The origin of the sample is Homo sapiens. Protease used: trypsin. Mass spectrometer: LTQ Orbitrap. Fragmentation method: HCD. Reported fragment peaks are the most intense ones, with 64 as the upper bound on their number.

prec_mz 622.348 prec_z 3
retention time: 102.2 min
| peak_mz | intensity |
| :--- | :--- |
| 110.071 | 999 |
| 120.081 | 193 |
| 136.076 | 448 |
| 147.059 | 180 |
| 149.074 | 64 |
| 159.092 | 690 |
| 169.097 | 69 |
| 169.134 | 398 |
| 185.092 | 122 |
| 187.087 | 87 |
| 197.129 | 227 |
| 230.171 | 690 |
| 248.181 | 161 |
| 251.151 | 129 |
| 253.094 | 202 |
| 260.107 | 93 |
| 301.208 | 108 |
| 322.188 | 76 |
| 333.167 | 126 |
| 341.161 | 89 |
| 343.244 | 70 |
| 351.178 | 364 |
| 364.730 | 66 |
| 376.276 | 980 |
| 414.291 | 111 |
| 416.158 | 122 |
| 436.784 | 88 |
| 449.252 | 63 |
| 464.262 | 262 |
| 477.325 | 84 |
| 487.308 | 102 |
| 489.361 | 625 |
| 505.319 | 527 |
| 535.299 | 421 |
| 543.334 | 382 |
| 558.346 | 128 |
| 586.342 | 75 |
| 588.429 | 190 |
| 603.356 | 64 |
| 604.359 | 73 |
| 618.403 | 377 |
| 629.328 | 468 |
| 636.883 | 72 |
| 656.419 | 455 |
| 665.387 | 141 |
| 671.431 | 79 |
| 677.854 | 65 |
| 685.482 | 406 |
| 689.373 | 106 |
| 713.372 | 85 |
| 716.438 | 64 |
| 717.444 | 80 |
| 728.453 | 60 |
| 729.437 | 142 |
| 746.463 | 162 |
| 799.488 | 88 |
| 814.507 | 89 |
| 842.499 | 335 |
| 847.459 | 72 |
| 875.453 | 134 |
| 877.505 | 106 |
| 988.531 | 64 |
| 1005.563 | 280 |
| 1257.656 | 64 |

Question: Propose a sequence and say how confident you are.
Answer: NVHLAPGWLMQLEK(+229.16) - 0.99

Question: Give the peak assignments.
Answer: 376.276 = y1+, 505.319 = y2+, 618.403 = y3+, 746.463 = y4+, 877.505 = y5+, 351.178 = b3+, 464.262 = b4+, 535.299 = b5+, 689.373 = b7+, 875.453 = b8+, 988.531 = b9+, 487.308 = y2-H2O+, 728.453 = y4-H2O+, 729.437 = y4-NH3+, 364.730 = y4-H2O++, 333.167 = b3-H2O+, 847.459 = a8+, 169.097 = int AP, 251.151 = int HL, 260.107 = int MQ, 322.188 = int HLA, 341.161 = int PGW, 110.071 = immonium H, 159.092 = immonium W, 230.171 = intact tag